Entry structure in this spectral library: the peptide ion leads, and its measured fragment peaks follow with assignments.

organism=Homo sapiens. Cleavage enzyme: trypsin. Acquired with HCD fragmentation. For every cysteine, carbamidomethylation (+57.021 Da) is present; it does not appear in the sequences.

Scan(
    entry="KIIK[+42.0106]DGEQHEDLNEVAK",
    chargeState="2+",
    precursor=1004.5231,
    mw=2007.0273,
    mzs=np.array([110.072, 126.092, 129.103, 130.087, 138.055, 147.113, 175.119, 197.165, 204.087, 218.150, 222.326, 222.340, 242.187, 254.187, 256.202, 284.197, 289.162, 317.219, 337.260, 343.161, 355.271, 397.281, 399.224, 446.261, 525.375, 560.305, 640.404, 668.334, 673.388, 724.873, 749.848, 781.897, 788.416, 826.468, 827.388, 832.419, 837.906, 838.365, 846.417, 846.918, 881.956, 882.446, 883.933, 887.441, 895.950, 909.372, 917.460, 931.471, 940.471, 954.528, 972.416, 995.528, 996.017, 997.004, 1054.522, 1091.585, 1151.494, 1182.576, 1220.628, 1335.655, 1368.647, 1483.667, 1653.768, 1691.824]),
    intensities=np.array([18, 20, 83, 15, 13, 27, 31, 25, 11, 40, 11, 17, 11, 18, 15, 38, 14, 39, 12, 12, 25, 14, 11, 13, 22, 21, 60, 22, 40, 16, 11, 25, 29, 21, 17, 20, 14, 46, 81, 100, 18, 17, 57, 17, 57, 20, 23, 29, 17, 18, 17, 24, 66, 21, 27, 22, 12, 11, 15, 22, 44, 37, 16, 11]),
    assignment=["Imm-H", "Imm-K(ac)-17", "y1-18", "y1-17", "", "y1", "", "", "", "y2", "", "", "b2", "", "int IK[+42.0106]-28", "int IK[+42.0106]", "", "y3", "b3-18", "int K[+42.0106]DG", "b3", "int IIK[+42.0106]", "int IK[+42.0106]D", "y4", "b4", "y5", "b5", "b11^2", "y6", "b12^2", "", "b13^2", "y7", "b7", "y14^2", "", "b14-17^2", "", "b14^2", "b14^2 iso1", "", "", "y15^2", "b15-17^2", "b15^2", "", "y8", "b16^2", "y16^2", "b8", "", "", "precursor-17^2", "", "y9", "b9", "", "y10", "b10", "b11", "y12", "y13", "y14", "b14"]
)
How sure: almost certain, 99%